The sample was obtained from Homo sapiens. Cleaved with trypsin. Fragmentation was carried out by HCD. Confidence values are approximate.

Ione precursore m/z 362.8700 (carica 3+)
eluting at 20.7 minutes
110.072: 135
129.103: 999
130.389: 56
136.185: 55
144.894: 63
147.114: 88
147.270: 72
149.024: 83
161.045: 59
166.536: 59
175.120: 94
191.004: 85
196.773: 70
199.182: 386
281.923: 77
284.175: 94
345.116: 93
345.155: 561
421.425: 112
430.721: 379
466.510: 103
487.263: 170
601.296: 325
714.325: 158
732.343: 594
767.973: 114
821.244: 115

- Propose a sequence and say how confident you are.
  1) LIKMSETHK	90%

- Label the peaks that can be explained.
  {"110.072": "imm H", "129.103": "y1-H2O", "147.114": "y1", "199.182": "a2", "284.175": "y2", "430.721": "y7++", "487.263": "y8++", "601.296": "y5", "714.325": "y6-H2O", "732.343": "y6"}

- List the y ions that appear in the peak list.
  y1, y2, y5, y6, y7 and y8.